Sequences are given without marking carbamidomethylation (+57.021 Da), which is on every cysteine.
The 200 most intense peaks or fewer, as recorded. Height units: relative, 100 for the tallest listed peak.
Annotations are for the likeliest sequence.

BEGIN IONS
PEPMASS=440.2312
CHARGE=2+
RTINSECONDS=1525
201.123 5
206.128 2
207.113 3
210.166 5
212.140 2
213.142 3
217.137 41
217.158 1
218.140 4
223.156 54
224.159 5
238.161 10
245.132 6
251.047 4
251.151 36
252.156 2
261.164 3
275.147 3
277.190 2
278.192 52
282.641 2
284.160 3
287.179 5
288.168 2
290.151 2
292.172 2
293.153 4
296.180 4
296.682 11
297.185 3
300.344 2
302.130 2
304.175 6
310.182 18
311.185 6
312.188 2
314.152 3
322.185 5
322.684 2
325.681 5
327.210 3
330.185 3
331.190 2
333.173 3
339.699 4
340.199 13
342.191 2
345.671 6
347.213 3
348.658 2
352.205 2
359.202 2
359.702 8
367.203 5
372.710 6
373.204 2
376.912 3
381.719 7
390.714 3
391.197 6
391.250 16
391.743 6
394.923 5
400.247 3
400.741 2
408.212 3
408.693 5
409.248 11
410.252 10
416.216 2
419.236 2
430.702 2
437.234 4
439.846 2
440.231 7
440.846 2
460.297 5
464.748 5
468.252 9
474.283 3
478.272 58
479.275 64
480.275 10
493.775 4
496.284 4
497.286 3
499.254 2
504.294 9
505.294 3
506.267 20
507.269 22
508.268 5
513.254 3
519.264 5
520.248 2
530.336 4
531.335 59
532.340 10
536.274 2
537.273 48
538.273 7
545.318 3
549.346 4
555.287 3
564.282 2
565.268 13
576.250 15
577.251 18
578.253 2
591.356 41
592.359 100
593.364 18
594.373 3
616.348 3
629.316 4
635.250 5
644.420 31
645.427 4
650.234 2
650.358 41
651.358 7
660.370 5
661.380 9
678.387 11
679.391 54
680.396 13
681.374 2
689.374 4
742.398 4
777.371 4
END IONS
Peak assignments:
ion	m/z
y2 +PR(+6)	278.192
y5 +ALS(ph)	629.316
y6 +I	742.398
b2 +HI	251.151
b3 +A	322.185
y2-NH3	261.164
y3-H3PO4	347.213
y4-H3PO4	460.297
y5-H3PO4	531.335
y6-H3PO4	644.420
b3-H2O	304.175
b5-H3PO4	504.294
a2	223.156
p-H3PO4 2+	391.250
p 2+	440.231
a2 isotope	224.159
b2 isotope	252.156
b5-H3PO4 isotope	505.294
y5-H3PO4 isotope	532.340
y6-H3PO4 isotope	645.427
First choice: HIALS(ph)PR(+6), 50%; else HLALS(ph)PR(+6), 50%
Measured neutral mass: 878.448 Da

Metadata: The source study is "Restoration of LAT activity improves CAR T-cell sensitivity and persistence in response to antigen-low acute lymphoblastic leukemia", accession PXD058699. The analysed material came from Homo sapiens. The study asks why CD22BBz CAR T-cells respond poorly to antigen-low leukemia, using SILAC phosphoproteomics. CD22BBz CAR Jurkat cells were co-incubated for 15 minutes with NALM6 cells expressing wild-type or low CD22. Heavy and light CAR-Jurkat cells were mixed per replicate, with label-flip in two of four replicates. Experimental condition: strain: Jurkat (CD22BBz CAR clone) co-incubated with NALM6; material: cells; time: 15 min co-incubation; extract: phosphopeptides (TiO2 and Fe-NTA enrichment); fraction: high pH fraction 6. Peptides were produced with trypsin as the protease. Measured on Q Exactive HF-X (HCD).